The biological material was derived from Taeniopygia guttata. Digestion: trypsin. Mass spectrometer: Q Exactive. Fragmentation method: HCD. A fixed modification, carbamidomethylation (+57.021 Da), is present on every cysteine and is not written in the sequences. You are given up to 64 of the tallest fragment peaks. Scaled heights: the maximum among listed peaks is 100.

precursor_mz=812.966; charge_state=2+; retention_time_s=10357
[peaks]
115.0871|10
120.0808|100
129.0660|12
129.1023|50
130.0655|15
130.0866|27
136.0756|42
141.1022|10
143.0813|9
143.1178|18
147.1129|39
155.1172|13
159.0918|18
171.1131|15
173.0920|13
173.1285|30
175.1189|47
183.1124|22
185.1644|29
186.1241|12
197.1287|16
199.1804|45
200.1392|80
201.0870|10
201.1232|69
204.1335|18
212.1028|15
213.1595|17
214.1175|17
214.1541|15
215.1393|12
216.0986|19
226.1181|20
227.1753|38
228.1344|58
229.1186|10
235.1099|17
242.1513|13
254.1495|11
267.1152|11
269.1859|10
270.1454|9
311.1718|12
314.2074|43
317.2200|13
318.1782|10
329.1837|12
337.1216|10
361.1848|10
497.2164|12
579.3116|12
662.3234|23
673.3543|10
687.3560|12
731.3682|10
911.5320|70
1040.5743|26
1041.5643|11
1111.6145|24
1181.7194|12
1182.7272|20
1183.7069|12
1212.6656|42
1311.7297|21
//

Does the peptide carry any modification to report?
No modifications to list.

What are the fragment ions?
175.1189 is y1; 361.1848 is y3; 911.5320 is y8; 1040.5743 is y9; 1111.6145 is y10; 1212.6656 is y11; 1311.7297 is y12; 201.1232 is b2; 314.2074 is b3; 183.1124 is b2-H2O; 173.1285 is a2

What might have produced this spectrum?
SLIVTAEPLQLVGER, probability 99%

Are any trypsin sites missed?
Zero missed sites.